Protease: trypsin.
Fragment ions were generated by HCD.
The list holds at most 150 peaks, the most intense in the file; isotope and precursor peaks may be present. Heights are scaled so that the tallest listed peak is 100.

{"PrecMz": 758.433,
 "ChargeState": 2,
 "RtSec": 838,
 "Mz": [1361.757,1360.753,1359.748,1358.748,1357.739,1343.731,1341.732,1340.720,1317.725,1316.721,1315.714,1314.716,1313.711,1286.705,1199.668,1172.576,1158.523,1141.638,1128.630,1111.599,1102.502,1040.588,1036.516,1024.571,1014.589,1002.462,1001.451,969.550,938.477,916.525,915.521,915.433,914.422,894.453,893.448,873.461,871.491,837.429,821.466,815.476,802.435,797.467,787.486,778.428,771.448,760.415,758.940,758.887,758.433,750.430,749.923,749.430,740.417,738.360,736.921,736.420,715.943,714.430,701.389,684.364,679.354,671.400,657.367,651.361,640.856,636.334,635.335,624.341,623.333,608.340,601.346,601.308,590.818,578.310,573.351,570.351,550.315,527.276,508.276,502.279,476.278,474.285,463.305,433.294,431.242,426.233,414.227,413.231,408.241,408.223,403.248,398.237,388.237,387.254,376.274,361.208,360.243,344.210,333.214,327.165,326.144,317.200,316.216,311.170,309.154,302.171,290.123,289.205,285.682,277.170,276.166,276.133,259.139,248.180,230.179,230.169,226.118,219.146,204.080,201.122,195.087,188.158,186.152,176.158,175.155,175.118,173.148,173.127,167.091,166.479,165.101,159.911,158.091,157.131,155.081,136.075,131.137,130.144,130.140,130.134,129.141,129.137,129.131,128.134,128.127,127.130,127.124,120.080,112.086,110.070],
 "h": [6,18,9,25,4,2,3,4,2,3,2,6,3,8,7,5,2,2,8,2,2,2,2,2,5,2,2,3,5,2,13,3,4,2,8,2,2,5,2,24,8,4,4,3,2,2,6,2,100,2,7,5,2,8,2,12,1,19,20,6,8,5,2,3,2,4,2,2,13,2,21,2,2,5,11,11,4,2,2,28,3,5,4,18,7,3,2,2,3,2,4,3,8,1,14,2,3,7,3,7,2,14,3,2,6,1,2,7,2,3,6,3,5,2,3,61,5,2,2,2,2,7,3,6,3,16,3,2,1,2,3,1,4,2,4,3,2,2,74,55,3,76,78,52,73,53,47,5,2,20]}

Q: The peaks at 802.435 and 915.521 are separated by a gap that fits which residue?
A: Spacing 113.086 -> leucine or isoleucine (L/I), residue mass 113.084.

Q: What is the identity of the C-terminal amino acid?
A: Arginine, written R.

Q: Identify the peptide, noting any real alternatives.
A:
- [+229.1629]-SANVLTPGATVTR, 0.99

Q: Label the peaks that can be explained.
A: 112.086: immonium R-NH3, 127.124: reporter, 127.130: reporter, 128.127: reporter, 128.134: reporter, 129.131: reporter, 129.137: reporter, 129.141: reporter, 130.134: reporter, 130.140: reporter, 130.144: reporter, 131.137: reporter, 158.091: y1-NH3, 175.118: y1, 226.118: int(PGA), 230.169: cleaved tag, 259.139: y2-NH3, 276.166: y2, 289.205: a1, 302.171: int(TVT), 317.200: b1, 327.165: int(TPGA), 360.243: a2, 388.237: b2, 398.237: int(ANVL), 426.233: int(PGATV), 474.285: a3, 476.278: y4, 502.279: b3, 527.276: int(PGATVT), 573.351: a4, 601.346: b4, 684.364: y7-NH3, 701.389: y7, 714.430: b5, 749.430: precursor-H2O++, 749.923: precursor-NH3++, 750.430: precursor-NH3++ isotope, 758.433: precursor++, 758.940: precursor++ isotope, 787.486: a6, 797.467: b6-H2O, 802.435: y8, 815.476: b6, 915.521: y9, 916.525: y9 isotope, 969.550: b8, 1014.589: y10, 1040.588: b9, 1111.599: y11-NH3, 1128.630: y11, 1141.638: b10, 1199.668: y12

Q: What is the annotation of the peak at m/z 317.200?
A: You are looking at b1 at m/z 317.200, which corresponds to the first residue (S), charge 1+.

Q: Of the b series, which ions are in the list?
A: b1, b2, b3, b4, b5, b6, b8, b9 and b10.

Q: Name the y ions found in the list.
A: y1, y2, y4, y7, y8, y9, y10, y11 and y12.

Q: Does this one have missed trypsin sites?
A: It has none.